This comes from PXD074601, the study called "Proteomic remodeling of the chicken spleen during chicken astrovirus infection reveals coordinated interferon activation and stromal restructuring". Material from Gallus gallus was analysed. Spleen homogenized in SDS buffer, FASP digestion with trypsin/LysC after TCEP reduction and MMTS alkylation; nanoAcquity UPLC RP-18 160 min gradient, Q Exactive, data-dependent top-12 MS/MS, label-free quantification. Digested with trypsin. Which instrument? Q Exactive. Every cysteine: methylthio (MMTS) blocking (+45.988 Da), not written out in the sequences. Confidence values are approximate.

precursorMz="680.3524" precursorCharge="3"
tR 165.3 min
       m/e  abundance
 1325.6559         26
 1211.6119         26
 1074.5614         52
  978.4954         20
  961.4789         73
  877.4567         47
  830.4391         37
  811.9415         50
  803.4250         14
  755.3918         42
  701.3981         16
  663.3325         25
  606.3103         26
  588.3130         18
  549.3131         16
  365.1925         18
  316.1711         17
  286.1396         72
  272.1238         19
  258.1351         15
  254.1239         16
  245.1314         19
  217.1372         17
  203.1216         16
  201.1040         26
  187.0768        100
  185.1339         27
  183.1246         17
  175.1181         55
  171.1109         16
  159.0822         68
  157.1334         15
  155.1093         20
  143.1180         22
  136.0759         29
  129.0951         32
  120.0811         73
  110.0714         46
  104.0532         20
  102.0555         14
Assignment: DAVMLAINHLMELNALDR
Certainty: 99%
Alternative assignments: none found
Elemental formula: C87H147N25O27S2 | Monoisotopic mass: 2038.0340 Da | Precursor mass error: +0.7 ppm | Matched intensity: 60% | Bond coverage: 11 of 17 | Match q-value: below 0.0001 | Protein: ATP-dependent DNA/RNA helicase DHX36 (DHX36, A0A1D5PHB6) | Protein positions: 644-661 | Residues the ladder does not order: D1-V3, A6-I7, N14-D17
Fragment matches: 175.1181 y1, 588.3130 y5, 701.3981 y6, 830.4391 y7, 961.4789 y8, 1074.5614 y9, 1211.6119 y10, 606.3103 y10^2+, 1325.6559 y11, 663.3325 y11^2+, 755.3918 y13^2+, 811.9415 y14^2+, 877.4567 y15^2+, 286.1396 b3, 803.4250 y14-NH3^2+, 143.1180 int AV-CO, 171.1109 int AV, 217.1372 int ML-CO, 245.1314 int ML, 316.1711 int MLA, 365.1925 int INH, 102.0555 imm E, 104.0532 imm M, 110.0714 imm H